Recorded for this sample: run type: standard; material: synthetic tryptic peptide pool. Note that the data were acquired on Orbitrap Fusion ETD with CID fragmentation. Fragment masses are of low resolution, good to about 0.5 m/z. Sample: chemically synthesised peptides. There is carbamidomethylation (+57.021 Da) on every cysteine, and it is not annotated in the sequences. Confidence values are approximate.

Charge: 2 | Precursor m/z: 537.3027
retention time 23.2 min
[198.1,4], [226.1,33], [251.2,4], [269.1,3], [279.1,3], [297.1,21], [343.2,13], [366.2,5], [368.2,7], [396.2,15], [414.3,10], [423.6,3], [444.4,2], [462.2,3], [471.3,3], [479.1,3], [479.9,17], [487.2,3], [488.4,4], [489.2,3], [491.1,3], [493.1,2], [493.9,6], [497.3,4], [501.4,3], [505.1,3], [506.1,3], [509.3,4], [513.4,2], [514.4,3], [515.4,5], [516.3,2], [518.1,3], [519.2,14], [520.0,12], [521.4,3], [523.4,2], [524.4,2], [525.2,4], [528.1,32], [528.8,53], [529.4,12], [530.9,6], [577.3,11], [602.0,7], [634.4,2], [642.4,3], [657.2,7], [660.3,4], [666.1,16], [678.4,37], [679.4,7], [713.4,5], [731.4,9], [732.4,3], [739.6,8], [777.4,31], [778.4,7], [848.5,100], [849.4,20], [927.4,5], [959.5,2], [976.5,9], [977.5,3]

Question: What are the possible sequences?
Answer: PQAVTYAPVK
Probability correct: 99%
Other candidates: none

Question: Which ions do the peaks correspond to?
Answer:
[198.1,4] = a2, [226.1,33] = b2, [251.2,4] = ?, [269.1,3] = a3, [279.1,3] = b3-H2O, [297.1,21] = b3, [343.2,13] = y3, [366.2,5] = ?, [368.2,7] = a4, [396.2,15] = b4, [414.3,10] = y4, [423.6,3] = ?, [444.4,2] = ?, [462.2,3] = ?, [471.3,3] = ?, [479.1,3] = ?, [479.9,17] = y9-H2O++, [487.2,3] = ?, [488.4,4] = ?, [489.2,3] = ?, [491.1,3] = ?, [493.1,2] = ?, [493.9,6] = ?, [497.3,4] = b5, [501.4,3] = ?, [505.1,3] = ?, [506.1,3] = ?, [509.3,4] = ?, [513.4,2] = ?, [514.4,3] = ?, [515.4,5] = ?, [516.3,2] = ?, [518.1,3] = ?, [519.2,14] = ?, [520.0,12] = ?, [521.4,3] = ?, [523.4,2] = ?, [524.4,2] = ?, [525.2,4] = ?, [528.1,32] = ?, [528.8,53] = precursor-H2O++, [529.4,12] = ?, [530.9,6] = ?, [577.3,11] = y5, [602.0,7] = ?, [634.4,2] = ?, [642.4,3] = ?, [657.2,7] = ?, [660.3,4] = ?, [666.1,16] = ?, [678.4,37] = y6, [679.4,7] = y6 iso1, [713.4,5] = b7-H2O, [731.4,9] = b7, [732.4,3] = b7 iso1, [739.6,8] = ?, [777.4,31] = y7, [778.4,7] = y7 iso1, [848.5,100] = y8, [849.4,20] = y8 iso1, [927.4,5] = b9, [959.5,2] = y9-NH3, [976.5,9] = y9, [977.5,3] = y9 iso1

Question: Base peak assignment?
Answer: Peak m/z 848.5 -> y8: the last 8 residues (AVTYAPVK), charge 1+.

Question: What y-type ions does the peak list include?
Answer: y3, y4, y5, y6, y7, y8 and y9.

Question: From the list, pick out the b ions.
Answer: b2, b3, b4, b5, b7 and b9.